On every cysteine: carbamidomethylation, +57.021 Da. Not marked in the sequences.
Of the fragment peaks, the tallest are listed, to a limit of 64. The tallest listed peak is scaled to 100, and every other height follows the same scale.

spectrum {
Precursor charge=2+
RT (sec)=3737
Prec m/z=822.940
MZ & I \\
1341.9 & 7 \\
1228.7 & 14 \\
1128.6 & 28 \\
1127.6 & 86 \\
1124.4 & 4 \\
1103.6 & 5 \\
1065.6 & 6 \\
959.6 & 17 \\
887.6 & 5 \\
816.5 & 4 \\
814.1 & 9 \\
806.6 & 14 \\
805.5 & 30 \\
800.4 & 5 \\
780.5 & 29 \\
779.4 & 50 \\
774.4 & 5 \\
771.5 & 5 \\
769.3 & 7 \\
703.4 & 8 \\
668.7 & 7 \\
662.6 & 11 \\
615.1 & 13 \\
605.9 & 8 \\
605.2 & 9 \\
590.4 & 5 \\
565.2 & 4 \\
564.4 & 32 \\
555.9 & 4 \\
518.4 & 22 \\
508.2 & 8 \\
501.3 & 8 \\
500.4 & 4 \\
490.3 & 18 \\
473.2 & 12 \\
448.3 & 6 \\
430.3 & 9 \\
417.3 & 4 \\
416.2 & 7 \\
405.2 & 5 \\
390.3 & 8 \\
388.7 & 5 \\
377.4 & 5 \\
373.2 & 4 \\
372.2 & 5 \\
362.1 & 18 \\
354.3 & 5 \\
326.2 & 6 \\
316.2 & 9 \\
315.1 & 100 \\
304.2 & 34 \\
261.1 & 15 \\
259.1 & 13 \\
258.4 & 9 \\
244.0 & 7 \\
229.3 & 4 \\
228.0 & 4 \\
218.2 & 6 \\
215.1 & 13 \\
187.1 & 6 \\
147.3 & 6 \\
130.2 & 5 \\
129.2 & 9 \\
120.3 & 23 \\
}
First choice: GVFLTPAGQALAEQSR
ID confidence: 99%
Mods: none
Molecular formula: C72H117N21O23
Intensity explained: 43%
Order taken from the database: G1-F3, P6-A7, G8-Q9, A12-E13, Q14-R16
Ions assigned: 390.3 (y3), 590.4 (y5), 703.4 (y6), 774.4 (y7), 959.6 (y9), 1127.6 (y11), 564.4 (y11++), 1228.7 (y12), 615.1 (y12++), 1341.9 (y13), 304.2 (b3), 417.3 (b4), 518.4 (b5), 372.2 (y3-H2O), 501.3 (y4-H2O), 662.6 (y13-H2O++), 500.4 (b5-H2O), 129.2 (a2), 490.3 (a5), 814.1 (parent-H2O++), 120.3 (F immonium), 1128.6 (y11 M+1)

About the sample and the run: The origin of the sample is Methylorubrum extorquens PA1. Recorded for this sample: strain: PA1; material: bacterial cells. The proteins were cleaved with trypsin. The peptide ions were fragmented by HCD; the mass spectrometer was Orbitrap Fusion. The fragment scans are low resolution (about ±0.5 m/z).